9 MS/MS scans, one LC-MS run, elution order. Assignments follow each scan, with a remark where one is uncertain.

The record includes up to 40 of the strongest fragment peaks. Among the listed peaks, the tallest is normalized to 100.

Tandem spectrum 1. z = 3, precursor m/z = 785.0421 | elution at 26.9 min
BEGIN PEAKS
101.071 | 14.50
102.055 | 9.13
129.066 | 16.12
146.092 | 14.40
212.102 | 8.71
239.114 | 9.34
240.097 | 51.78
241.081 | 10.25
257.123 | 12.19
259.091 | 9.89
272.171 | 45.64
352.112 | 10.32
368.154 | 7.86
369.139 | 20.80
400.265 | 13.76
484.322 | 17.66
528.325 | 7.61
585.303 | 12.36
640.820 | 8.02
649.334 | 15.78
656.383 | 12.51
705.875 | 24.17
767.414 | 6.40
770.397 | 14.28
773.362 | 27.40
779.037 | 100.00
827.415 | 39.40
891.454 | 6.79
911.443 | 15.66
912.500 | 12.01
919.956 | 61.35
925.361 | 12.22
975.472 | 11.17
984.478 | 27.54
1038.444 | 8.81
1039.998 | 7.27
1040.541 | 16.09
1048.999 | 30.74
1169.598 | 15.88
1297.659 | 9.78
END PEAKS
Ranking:
#1 QQEEGQNELQEQQQQQKPR [very strong, 99%]
Monoisotopic mass: 2352.1054 Da
Species: Marchantia polymorpha
Order not fixed by the main ion series: E11-Q12, P18-R19
Interpreted peaks:
BEGIN PEAKS
101.071 | 14.50 (a1)
102.055 | 9.13 (immonium E)
129.066 | 16.12 (?)
146.092 | 14.40 (?)
212.102 | 8.71 (?)
239.114 | 9.34 (b2-H2O)
240.097 | 51.78 (b2-NH3)
241.081 | 10.25 (internal EE-H2O)
257.123 | 12.19 (b2)
259.091 | 9.89 (internal EE)
272.171 | 45.64 (y2)
352.112 | 10.32 (?)
368.154 | 7.86 (b3-H2O)
369.139 | 20.80 (b3-NH3)
400.265 | 13.76 (y3)
484.322 | 17.66 (?)
528.325 | 7.61 (y4)
585.303 | 12.36 (y9(2+))
640.820 | 8.02 (y10-NH3(2+))
649.334 | 15.78 (y10(2+))
656.383 | 12.51 (y5)
705.875 | 24.17 (y11(2+))
767.414 | 6.40 (y6-NH3)
770.397 | 14.28 (y12(2+))
773.362 | 27.40 (?)
779.037 | 100.00 (precursor-H2O(3+))
827.415 | 39.40 (y13(2+))
891.454 | 6.79 (y14(2+))
911.443 | 15.66 (y15-NH3(2+))
912.500 | 12.01 (y7)
919.956 | 61.35 (y15(2+))
925.361 | 12.22 (b8-H2O)
975.472 | 11.17 (y16-H2O(2+))
984.478 | 27.54 (y16(2+))
1038.444 | 8.81 (b9-H2O)
1039.998 | 7.27 (y17-H2O(2+))
1040.541 | 16.09 (?)
1048.999 | 30.74 (y17(2+))
1169.598 | 15.88 (y9)
1297.659 | 9.78 (y10)
END PEAKS

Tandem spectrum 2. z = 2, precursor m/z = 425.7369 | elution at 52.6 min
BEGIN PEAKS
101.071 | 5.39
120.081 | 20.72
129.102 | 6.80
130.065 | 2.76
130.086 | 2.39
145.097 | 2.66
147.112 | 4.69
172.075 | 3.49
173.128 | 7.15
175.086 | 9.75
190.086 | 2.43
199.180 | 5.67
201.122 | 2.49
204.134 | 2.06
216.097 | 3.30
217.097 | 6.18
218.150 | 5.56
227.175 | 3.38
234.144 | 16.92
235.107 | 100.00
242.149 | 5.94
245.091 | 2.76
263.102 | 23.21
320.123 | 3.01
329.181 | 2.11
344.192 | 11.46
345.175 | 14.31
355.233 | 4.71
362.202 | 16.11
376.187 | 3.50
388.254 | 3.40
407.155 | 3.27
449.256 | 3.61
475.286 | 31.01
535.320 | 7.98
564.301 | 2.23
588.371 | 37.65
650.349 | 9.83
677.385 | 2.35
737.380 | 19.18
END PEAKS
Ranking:
#1 ISDFGLAK [moderate, 65%]
#2 LSDFGLAK [very weak, 35%]
I/L variants: identical fragment masses.
Interpreted peaks, taking the likeliest candidate:
BEGIN PEAKS
101.071 | 5.39 (?)
120.081 | 20.72 (immonium F)
129.102 | 6.80 (y1-H2O)
130.065 | 2.76 (?)
130.086 | 2.39 (y1-NH3)
145.097 | 2.66 (?)
147.112 | 4.69 (y1)
172.075 | 3.49 (?)
173.128 | 7.15 (a2)
175.086 | 9.75 (?)
190.086 | 2.43 (?)
199.180 | 5.67 (?)
201.122 | 2.49 (b2)
204.134 | 2.06 (?)
216.097 | 3.30 (?)
217.097 | 6.18 (?)
218.150 | 5.56 (y2)
227.175 | 3.38 (?)
234.144 | 16.92 (?)
235.107 | 100.00 (?)
242.149 | 5.94 (?)
245.091 | 2.76 (?)
263.102 | 23.21 (?)
320.123 | 3.01 (?)
329.181 | 2.11 (?)
344.192 | 11.46 (?)
345.175 | 14.31 (?)
355.233 | 4.71 (?)
362.202 | 16.11 (?)
376.187 | 3.50 (?)
388.254 | 3.40 (y4)
407.155 | 3.27 (?)
449.256 | 3.61 (?)
475.286 | 31.01 (?)
535.320 | 7.98 (y5)
564.301 | 2.23 (?)
588.371 | 37.65 (?)
650.349 | 9.83 (y6)
677.385 | 2.35 (?)
737.380 | 19.18 (y7)
END PEAKS
Apparently also in the isolation window: DFLIQSK (2+, m/z 425.74): y2 = 234.14 | b2 = 263.10 | y3 = 362.20 | b3 = 376.19 | y4 = 475.29 | y5 = 588.37

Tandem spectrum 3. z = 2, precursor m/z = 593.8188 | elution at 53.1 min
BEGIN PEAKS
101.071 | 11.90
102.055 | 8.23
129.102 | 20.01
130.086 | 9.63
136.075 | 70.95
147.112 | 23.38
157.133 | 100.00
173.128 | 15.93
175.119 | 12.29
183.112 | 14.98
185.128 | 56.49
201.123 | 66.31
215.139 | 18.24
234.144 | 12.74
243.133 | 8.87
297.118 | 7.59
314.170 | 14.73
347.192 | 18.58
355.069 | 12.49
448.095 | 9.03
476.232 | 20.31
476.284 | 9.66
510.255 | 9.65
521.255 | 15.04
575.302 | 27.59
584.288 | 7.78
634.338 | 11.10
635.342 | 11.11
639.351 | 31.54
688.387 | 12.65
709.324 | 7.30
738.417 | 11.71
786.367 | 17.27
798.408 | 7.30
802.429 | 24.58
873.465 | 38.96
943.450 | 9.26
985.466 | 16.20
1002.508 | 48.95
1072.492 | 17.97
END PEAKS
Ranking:
#1 ALEANLVEAEK [very strong, 99%]
Monoisotopic mass: 1185.6241 Da
Order not fixed by the main ion series: A1-L2, A9-E10
Interpreted peaks:
BEGIN PEAKS
101.071 | 11.90 (?)
102.055 | 8.23 (immonium E)
129.102 | 20.01 (y1-H2O)
130.086 | 9.63 (y1-NH3)
136.075 | 70.95 (?)
147.112 | 23.38 (y1)
157.133 | 100.00 (a2)
173.128 | 15.93 (?)
175.119 | 12.29 (?)
183.112 | 14.98 (?)
185.128 | 56.49 (b2)
201.123 | 66.31 (?)
215.139 | 18.24 (internal LE-CO)
234.144 | 12.74 (?)
243.133 | 8.87 (internal LE)
297.118 | 7.59 (?)
314.170 | 14.73 (b3)
347.192 | 18.58 (y3)
355.069 | 12.49 (?)
448.095 | 9.03 (?)
476.232 | 20.31 (y4)
476.284 | 9.66 (?)
510.255 | 9.65 (?)
521.255 | 15.04 (?)
575.302 | 27.59 (y5)
584.288 | 7.78 (?)
634.338 | 11.10 (?)
635.342 | 11.11 (?)
639.351 | 31.54 (?)
688.387 | 12.65 (y6)
709.324 | 7.30 (?)
738.417 | 11.71 (?)
786.367 | 17.27 (?)
798.408 | 7.30 (?)
802.429 | 24.58 (y7)
873.465 | 38.96 (y8)
943.450 | 9.26 (?)
985.466 | 16.20 (?)
1002.508 | 48.95 (y9)
1072.492 | 17.97 (?)
END PEAKS
Apparently also in the isolation window: ISAQFEYAEK (2+, m/z 593.29): b2 = 201.12 | y4 = 510.26 | y6 = 786.37 | y8 = 985.47 | y9 = 1072.49

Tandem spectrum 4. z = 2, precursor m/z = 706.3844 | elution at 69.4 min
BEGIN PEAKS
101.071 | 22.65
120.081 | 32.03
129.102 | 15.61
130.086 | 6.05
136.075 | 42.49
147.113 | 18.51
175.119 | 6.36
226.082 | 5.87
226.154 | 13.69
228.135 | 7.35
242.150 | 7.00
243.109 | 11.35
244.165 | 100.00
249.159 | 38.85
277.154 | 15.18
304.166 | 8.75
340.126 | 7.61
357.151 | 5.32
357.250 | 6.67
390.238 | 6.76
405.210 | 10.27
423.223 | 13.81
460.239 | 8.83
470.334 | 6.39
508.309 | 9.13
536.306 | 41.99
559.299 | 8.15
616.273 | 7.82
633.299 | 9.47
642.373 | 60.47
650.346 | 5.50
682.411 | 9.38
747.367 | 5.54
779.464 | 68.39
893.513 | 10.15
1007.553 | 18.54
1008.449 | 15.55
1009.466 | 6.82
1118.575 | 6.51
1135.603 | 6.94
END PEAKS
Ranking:
#1 YLQNNPPDLIPK [very strong, 99%]
Monoisotopic mass: 1410.7507 Da
Species: Marchantia polymorpha
Order not fixed by the main ion series: Y1-L2, P7-D8
Interpreted peaks:
BEGIN PEAKS
101.071 | 22.65 (immonium Q)
120.081 | 32.03 (?)
129.102 | 15.61 (y1-H2O)
130.086 | 6.05 (y1-NH3)
136.075 | 42.49 (immonium Y)
147.113 | 18.51 (y1)
175.119 | 6.36 (?)
226.082 | 5.87 (?)
226.154 | 13.69 (y2-H2O)
228.135 | 7.35 (?)
242.150 | 7.00 (internal LQ)
243.109 | 11.35 (internal QN)
244.165 | 100.00 (y2)
249.159 | 38.85 (a2)
277.154 | 15.18 (b2)
304.166 | 8.75 (?)
340.126 | 7.61 (?)
357.151 | 5.32 (internal QNN)
357.250 | 6.67 (y3)
390.238 | 6.76 (y7(2+))
405.210 | 10.27 (b3)
423.223 | 13.81 (internal PPDL)
460.239 | 8.83 (?)
470.334 | 6.39 (y4)
508.309 | 9.13 (?)
536.306 | 41.99 (internal PPDLI)
559.299 | 8.15 (y10-H2O(2+))
616.273 | 7.82 (b5-NH3)
633.299 | 9.47 (b5)
642.373 | 60.47 (?)
650.346 | 5.50 (?)
682.411 | 9.38 (y6)
747.367 | 5.54 (?)
779.464 | 68.39 (y7)
893.513 | 10.15 (y8)
1007.553 | 18.54 (y9)
1008.449 | 15.55 (?)
1009.466 | 6.82 (?)
1118.575 | 6.51 (y10-NH3)
1135.603 | 6.94 (y10)
END PEAKS

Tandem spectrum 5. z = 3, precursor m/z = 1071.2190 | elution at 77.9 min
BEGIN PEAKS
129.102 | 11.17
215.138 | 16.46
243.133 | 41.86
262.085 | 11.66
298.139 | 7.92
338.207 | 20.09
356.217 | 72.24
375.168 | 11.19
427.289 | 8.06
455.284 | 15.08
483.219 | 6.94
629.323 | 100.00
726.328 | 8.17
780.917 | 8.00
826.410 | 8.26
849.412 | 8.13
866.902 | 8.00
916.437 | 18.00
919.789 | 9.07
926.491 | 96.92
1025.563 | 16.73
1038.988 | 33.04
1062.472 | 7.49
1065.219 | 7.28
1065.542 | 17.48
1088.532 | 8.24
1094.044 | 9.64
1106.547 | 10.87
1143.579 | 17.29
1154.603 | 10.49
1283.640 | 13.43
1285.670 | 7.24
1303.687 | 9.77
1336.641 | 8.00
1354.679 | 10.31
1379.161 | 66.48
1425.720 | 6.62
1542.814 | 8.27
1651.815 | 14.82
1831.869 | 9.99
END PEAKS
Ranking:
#1 EILVPAHVEDTVKEPEAAEEVPSIPQQEK [strong, 90%]
Monoisotopic mass: 3210.6296 Da
Species: Marchantia polymorpha
Order not fixed by the main ion series: E1-I2, P5-V12, K13-E14, P15-E16, P22-I24, P25-K29
Interpreted peaks:
BEGIN PEAKS
129.102 | 11.17 (y1-H2O)
215.138 | 16.46 (a2)
243.133 | 41.86 (b2)
262.085 | 11.66 (?)
298.139 | 7.92 (internal PEA)
338.207 | 20.09 (b3-H2O)
356.217 | 72.24 (b3)
375.168 | 11.19 (?)
427.289 | 8.06 (a4)
455.284 | 15.08 (b4)
483.219 | 6.94 (internal PQQE)
629.323 | 100.00 (y5)
726.328 | 8.17 (?)
780.917 | 8.00 (b14(2+))
826.410 | 8.26 (y15(2+))
849.412 | 8.13 (?)
866.902 | 8.00 (?)
916.437 | 18.00 (?)
919.789 | 9.07 (?)
926.491 | 96.92 (y8)
1025.563 | 16.73 (y9)
1038.988 | 33.04 (?)
1062.472 | 7.49 (?)
1065.219 | 7.28 (precursor-H2O(3+))
1065.542 | 17.48 (precursor-NH3(3+))
1088.532 | 8.24 (?)
1094.044 | 9.64 (b20(2+))
1106.547 | 10.87 (?)
1143.579 | 17.29 (b21(2+))
1154.603 | 10.49 (y10)
1283.640 | 13.43 (y11)
1285.670 | 7.24 (b12-H2O)
1303.687 | 9.77 (b12)
1336.641 | 8.00 (?)
1354.679 | 10.31 (y12)
1379.161 | 66.48 (?)
1425.720 | 6.62 (y13)
1542.814 | 8.27 (b14-H2O)
1651.815 | 14.82 (y15)
1831.869 | 9.99 (?)
END PEAKS

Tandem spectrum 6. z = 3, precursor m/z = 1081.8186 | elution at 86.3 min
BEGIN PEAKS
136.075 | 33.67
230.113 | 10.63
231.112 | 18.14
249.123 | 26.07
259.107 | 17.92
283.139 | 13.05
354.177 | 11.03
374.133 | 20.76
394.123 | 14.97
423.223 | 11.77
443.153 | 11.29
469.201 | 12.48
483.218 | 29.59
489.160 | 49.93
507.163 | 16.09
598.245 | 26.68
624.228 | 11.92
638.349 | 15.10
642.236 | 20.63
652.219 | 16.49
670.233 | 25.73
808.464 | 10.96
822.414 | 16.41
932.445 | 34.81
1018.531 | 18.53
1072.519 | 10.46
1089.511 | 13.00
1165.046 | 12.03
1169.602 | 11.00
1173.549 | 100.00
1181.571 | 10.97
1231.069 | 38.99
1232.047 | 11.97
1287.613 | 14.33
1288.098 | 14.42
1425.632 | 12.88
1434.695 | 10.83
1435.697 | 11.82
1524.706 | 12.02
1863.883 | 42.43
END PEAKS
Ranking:
#1 EFDDYIDPANAEPLEVEDDEEGISKFEK [strong, 90%]
Monoisotopic mass: 3242.4303 Da
Order not fixed by the main ion series: E1-D4, P8-A9, N10-E12, P13-E15, E17-D18, D19-E21, G22-I23, S24-K25, F26-K28
Interpreted peaks:
BEGIN PEAKS
136.075 | 33.67 (immonium Y)
230.113 | 10.63 (?)
231.112 | 18.14 (?)
249.123 | 26.07 (a2)
259.107 | 17.92 (b2-H2O)
283.139 | 13.05 (internal PAN)
354.177 | 11.03 (internal PANA)
374.133 | 20.76 (b3-H2O)
394.123 | 14.97 (internal DDY)
423.223 | 11.77 (y3)
443.153 | 11.29 (?)
469.201 | 12.48 (?)
483.218 | 29.59 (internal PANAE)
489.160 | 49.93 (b4-H2O)
507.163 | 16.09 (b4)
598.245 | 26.68 (?)
624.228 | 11.92 (?)
638.349 | 15.10 (y5)
642.236 | 20.63 (a5)
652.219 | 16.49 (b5-H2O)
670.233 | 25.73 (b5)
808.464 | 10.96 (y7)
822.414 | 16.41 (?)
932.445 | 34.81 (y16(2+))
1018.531 | 18.53 (?)
1072.519 | 10.46 (?)
1089.511 | 13.00 (y19(2+))
1165.046 | 12.03 (y21-NH3(2+))
1169.602 | 11.00 (?)
1173.549 | 100.00 (y21(2+))
1181.571 | 10.97 (y10)
1231.069 | 38.99 (y22(2+))
1232.047 | 11.97 (?)
1287.613 | 14.33 (y23(2+))
1288.098 | 14.42 (?)
1425.632 | 12.88 (y12)
1434.695 | 10.83 (?)
1435.697 | 11.82 (?)
1524.706 | 12.02 (y13)
1863.883 | 42.43 (y16)
END PEAKS

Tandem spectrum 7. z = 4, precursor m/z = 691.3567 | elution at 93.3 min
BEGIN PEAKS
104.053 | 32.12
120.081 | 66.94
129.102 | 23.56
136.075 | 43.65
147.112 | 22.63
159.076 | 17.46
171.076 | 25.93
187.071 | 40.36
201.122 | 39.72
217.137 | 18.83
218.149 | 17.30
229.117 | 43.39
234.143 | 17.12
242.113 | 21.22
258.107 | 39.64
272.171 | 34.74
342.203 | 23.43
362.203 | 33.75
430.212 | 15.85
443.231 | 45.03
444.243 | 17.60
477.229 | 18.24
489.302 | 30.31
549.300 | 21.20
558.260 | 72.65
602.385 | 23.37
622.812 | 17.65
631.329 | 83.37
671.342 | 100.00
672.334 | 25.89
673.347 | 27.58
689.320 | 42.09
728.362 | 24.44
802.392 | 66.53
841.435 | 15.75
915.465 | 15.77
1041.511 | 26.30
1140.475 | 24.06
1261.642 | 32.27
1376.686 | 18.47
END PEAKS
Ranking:
#1 TSAPANFILGDSLVDPGNNNYIGTLAK [strong, 90%]
Monoisotopic mass: 2761.3923 Da
Order not fixed by the main ion series: T1-F7, I8-V14, P16-Y21, G23-L25
Interpreted peaks:
BEGIN PEAKS
104.053 | 32.12 (?)
120.081 | 66.94 (immonium F)
129.102 | 23.56 (y1-H2O)
136.075 | 43.65 (immonium Y)
147.112 | 22.63 (y1)
159.076 | 17.46 (?)
171.076 | 25.93 (b2-H2O)
187.071 | 40.36 (?)
201.122 | 39.72 (y2-NH3)
217.137 | 18.83 (?)
218.149 | 17.30 (y2)
229.117 | 43.39 (?)
234.143 | 17.12 (?)
242.113 | 21.22 (b3-H2O)
258.107 | 39.64 (?)
272.171 | 34.74 (?)
342.203 | 23.43 (?)
362.203 | 33.75 (?)
430.212 | 15.85 (?)
443.231 | 45.03 (?)
444.243 | 17.60 (?)
477.229 | 18.24 (?)
489.302 | 30.31 (y5)
549.300 | 21.20 (?)
558.260 | 72.65 (?)
602.385 | 23.37 (y6)
622.812 | 17.65 (y12-NH3(2+))
631.329 | 83.37 (y12(2+))
671.342 | 100.00 (?)
672.334 | 25.89 (?)
673.347 | 27.58 (?)
689.320 | 42.09 (b7)
728.362 | 24.44 (?)
802.392 | 66.53 (?)
841.435 | 15.75 (?)
915.465 | 15.77 (?)
1041.511 | 26.30 (?)
1140.475 | 24.06 (?)
1261.642 | 32.27 (y12)
1376.686 | 18.47 (y13)
END PEAKS

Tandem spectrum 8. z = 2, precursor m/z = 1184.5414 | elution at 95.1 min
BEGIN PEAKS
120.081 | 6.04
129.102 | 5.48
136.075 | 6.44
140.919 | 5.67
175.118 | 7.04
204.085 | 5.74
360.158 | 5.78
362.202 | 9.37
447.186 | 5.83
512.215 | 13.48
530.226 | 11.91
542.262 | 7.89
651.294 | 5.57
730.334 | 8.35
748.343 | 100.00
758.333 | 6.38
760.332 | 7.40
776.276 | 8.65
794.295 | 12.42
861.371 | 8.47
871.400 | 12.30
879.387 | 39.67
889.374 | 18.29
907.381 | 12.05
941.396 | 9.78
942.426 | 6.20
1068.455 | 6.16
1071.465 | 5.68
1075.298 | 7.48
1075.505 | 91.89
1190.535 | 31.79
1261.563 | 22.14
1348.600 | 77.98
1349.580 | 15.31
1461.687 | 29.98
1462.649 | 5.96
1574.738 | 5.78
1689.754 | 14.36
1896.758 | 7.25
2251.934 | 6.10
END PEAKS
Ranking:
#1 ESMSLMDLISADPVMPSSDGSAK [strong, 90%]
Monoisotopic mass: 2367.0644 Da
Species: Marchantia polymorpha
Order not fixed by the main ion series: E1-D7, P13-V14, S17-D19, G20-K23
Interpreted peaks:
BEGIN PEAKS
120.081 | 6.04 (?)
129.102 | 5.48 (y1-H2O)
136.075 | 6.44 (?)
140.919 | 5.67 (?)
175.118 | 7.04 (?)
204.085 | 5.74 (?)
360.158 | 5.78 (internal LMD)
362.202 | 9.37 (y4)
447.186 | 5.83 (internal SLMD)
512.215 | 13.48 (?)
530.226 | 11.91 (b5-H2O)
542.262 | 7.89 (?)
651.294 | 5.57 (y7)
730.334 | 8.35 (y8-H2O)
748.343 | 100.00 (y8)
758.333 | 6.38 (?)
760.332 | 7.40 (?)
776.276 | 8.65 (?)
794.295 | 12.42 (b7)
861.371 | 8.47 (y9-H2O)
871.400 | 12.30 (?)
879.387 | 39.67 (y9)
889.374 | 18.29 (b8-H2O)
907.381 | 12.05 (b8)
941.396 | 9.78 (?)
942.426 | 6.20 (?)
1068.455 | 6.16 (?)
1071.465 | 5.68 (?)
1075.298 | 7.48 (?)
1075.505 | 91.89 (y11)
1190.535 | 31.79 (y12)
1261.563 | 22.14 (y13)
1348.600 | 77.98 (y14)
1349.580 | 15.31 (?)
1461.687 | 29.98 (y15)
1462.649 | 5.96 (?)
1574.738 | 5.78 (?)
1689.754 | 14.36 (?)
1896.758 | 7.25 (?)
2251.934 | 6.10 (?)
END PEAKS

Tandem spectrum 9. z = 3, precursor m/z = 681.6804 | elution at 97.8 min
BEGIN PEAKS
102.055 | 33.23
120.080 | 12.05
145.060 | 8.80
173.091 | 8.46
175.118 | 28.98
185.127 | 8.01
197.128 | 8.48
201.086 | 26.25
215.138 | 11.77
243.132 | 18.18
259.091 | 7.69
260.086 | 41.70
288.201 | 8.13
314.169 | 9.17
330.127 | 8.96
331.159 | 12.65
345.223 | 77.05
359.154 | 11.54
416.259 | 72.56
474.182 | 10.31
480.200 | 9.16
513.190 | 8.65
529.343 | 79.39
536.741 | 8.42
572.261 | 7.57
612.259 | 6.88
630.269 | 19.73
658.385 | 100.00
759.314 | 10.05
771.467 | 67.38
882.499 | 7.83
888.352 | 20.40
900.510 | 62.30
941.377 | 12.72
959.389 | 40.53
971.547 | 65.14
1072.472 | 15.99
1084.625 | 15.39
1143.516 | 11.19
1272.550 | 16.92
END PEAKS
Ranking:
#1 SGDVDGVEEALAELEIAGIR [very strong, 99%]
Monoisotopic mass: 2042.0168 Da
Species: Marchantia polymorpha
Order not fixed by the main ion series: S1-G2, G6-V7
Interpreted peaks:
BEGIN PEAKS
102.055 | 33.23 (immonium E)
120.080 | 12.05 (?)
145.060 | 8.80 (b2)
173.091 | 8.46 (internal EA-CO)
175.118 | 28.98 (y1)
185.127 | 8.01 (internal AL)
197.128 | 8.48 (?)
201.086 | 26.25 (internal EA)
215.138 | 11.77 (internal EL-CO)
243.132 | 18.18 (internal EL)
259.091 | 7.69 (internal EE)
260.086 | 41.70 (b3)
288.201 | 8.13 (y2)
314.169 | 9.17 (internal EAL)
330.127 | 8.96 (internal DVD)
331.159 | 12.65 (a4)
345.223 | 77.05 (y3)
359.154 | 11.54 (b4)
416.259 | 72.56 (y4)
474.182 | 10.31 (b5)
480.200 | 9.16 (?)
513.190 | 8.65 (b6-H2O)
529.343 | 79.39 (y5)
536.741 | 8.42 (?)
572.261 | 7.57 (?)
612.259 | 6.88 (b7-H2O)
630.269 | 19.73 (b7)
658.385 | 100.00 (y6)
759.314 | 10.05 (b8)
771.467 | 67.38 (y7)
882.499 | 7.83 (y8-H2O)
888.352 | 20.40 (b9)
900.510 | 62.30 (y8)
941.377 | 12.72 (b10-H2O)
959.389 | 40.53 (b10)
971.547 | 65.14 (y9)
1072.472 | 15.99 (b11)
1084.625 | 15.39 (y10)
1143.516 | 11.19 (b12)
1272.550 | 16.92 (b13)
END PEAKS

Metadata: The material is from Marchantia polymorpha. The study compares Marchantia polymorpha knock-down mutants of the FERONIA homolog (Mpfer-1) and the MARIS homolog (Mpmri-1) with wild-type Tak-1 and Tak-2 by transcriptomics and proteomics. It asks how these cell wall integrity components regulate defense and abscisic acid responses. Sample details: run type: fraction series; material: thallus with rhizoids; pooled conditions: Tak-1, Tak-2, Mpfer-1, Mpmri-1; extract: strong cation exchange fractionation; fraction: SCX fraction 5. Cleavage enzyme: trypsin. Instrument = Q Exactive Plus; fragmentation = HCD.